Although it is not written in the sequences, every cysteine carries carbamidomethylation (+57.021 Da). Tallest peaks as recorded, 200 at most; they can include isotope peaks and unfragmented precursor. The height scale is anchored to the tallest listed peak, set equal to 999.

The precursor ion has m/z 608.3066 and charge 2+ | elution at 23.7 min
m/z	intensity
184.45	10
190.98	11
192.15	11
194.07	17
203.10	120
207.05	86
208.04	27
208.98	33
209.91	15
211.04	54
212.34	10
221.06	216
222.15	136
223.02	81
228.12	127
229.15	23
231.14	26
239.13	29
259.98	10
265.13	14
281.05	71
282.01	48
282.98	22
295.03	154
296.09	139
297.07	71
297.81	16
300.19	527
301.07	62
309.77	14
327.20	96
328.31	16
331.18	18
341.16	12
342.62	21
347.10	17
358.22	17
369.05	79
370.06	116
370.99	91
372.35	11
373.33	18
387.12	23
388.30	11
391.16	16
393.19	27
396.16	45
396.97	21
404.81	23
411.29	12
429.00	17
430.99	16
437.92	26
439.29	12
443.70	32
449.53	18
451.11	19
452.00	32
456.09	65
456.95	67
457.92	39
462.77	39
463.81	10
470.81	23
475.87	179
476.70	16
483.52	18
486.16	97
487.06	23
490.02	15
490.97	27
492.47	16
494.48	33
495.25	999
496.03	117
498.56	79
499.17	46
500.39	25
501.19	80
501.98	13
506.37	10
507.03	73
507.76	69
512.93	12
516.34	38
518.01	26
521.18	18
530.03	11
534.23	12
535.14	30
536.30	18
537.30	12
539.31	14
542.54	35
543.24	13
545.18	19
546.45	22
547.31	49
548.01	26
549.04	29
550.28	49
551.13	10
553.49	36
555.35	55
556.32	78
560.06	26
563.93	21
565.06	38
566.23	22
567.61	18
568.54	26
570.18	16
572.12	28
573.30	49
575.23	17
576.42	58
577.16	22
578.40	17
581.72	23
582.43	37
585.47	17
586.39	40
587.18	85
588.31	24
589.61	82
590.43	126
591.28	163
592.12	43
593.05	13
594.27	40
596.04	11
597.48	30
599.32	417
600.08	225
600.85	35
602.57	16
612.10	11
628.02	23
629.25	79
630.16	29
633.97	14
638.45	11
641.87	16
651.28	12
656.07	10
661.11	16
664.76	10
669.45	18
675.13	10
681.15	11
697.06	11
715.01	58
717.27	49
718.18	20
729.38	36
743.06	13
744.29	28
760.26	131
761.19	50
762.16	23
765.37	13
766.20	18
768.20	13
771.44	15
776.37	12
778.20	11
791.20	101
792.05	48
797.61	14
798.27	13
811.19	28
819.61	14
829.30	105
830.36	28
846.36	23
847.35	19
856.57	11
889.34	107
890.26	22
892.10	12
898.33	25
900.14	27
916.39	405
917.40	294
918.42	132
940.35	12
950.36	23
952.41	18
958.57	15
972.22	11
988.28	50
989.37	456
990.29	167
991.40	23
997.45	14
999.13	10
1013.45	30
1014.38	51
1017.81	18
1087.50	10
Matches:
1) KVVEMQNSPPS: 0.99
Modified residues: none
Chemical formula: C51H86N14O18S
Error: +1.7 ppm
Share of listed intensity explained: 26%
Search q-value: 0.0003
Precursor neutral mass: 1214.599 Da
Labelled peaks: 203.10 y2 | 211.04 b2-NH3 | 228.12 b2 | 300.19 y3 | 327.20 b3 | 387.12 y4 | 501.19 y5 | 587.18 b5 | 588.31 b5 iso1 | 599.32 prec-H2O 2+ | 629.25 y6 | 630.16 y6 iso1 | 760.26 y7 | 761.19 y7 iso1 | 829.30 b7 | 830.36 b7 iso1 | 889.34 y8 | 890.26 y8 iso1 | 916.39 b8 | 917.40 b8 iso1 | 1013.45 b9

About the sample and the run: Protease: trypsin. Fragment ions were generated by CID. Expect fragment mass errors of up to 0.5 m/z.